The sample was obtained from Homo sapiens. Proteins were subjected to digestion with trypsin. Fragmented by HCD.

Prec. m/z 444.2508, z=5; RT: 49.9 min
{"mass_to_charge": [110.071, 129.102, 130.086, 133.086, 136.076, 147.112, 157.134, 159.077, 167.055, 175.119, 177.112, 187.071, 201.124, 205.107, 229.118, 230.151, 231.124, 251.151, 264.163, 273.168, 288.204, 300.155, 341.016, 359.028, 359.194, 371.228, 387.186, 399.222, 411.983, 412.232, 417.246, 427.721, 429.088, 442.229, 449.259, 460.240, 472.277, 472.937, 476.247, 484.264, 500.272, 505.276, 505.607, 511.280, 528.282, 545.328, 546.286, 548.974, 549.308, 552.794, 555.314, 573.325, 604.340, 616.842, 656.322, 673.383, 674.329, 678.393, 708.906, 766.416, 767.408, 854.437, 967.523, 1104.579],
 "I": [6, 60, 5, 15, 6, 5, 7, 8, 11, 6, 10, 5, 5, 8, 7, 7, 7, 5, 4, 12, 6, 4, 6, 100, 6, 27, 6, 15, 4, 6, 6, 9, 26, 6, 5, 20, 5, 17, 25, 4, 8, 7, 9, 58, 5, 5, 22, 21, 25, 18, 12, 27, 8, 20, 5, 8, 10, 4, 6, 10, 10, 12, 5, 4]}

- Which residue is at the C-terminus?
  The residue is lysine (K).

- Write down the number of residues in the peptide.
  Length: 20 residues.

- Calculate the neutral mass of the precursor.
  2216.218 Da, where the mass equals 5 times (m/z − 1.00728).

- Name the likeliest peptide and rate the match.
  TKETLLDAIKHISYKGGNTK (confidence 99%)

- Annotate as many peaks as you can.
  147.112 y1+ +K, 476.247 y5+, 604.340 y6+ +K, 767.408 y7+ +Y, 854.437 y8+ +S, 427.721 y8++, 967.523 y9+ +I, 484.264 y9++, 1104.579 y10+ +H, 552.794 y10++, 616.842 y11++ +K, 673.383 y12++ +I, 449.259 y12+++, 708.906 y13++ +A, 472.937 y13+++, 766.416 y14++ +D, 511.280 y14+++, 548.974 y15+++ +L, 230.151 b2+ +TK, 359.194 b3+ +E, 460.240 b4+ +T, 573.325 b5+ +L, 129.102 y1-H2O+, 130.086 y1-NH3+, 442.229 b4-H2O+, 555.314 b5-H2O+, 545.328 a5+, 159.077 DA-CO internal, 187.071 DA internal, 201.124 IS internal, 229.118 LD internal, 251.151 HI internal, 300.155 LDA internal, 472.277 KETL internal, 110.071 immonium H, 136.076 immonium Y, 549.308 y15+++ M+1

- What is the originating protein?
  Collagen alpha-1(XIV) chain (COL14A1, Q05707), residues 1092 to 1111.

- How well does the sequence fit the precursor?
  With a calculated m/z of 444.2506, the error comes to +0.5 ppm.

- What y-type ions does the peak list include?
  y1, y5, y6, y7, y8, y9, y10, y11, y12, y13, y14 and y15.

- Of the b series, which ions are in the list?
  b2, b3, b4 and b5.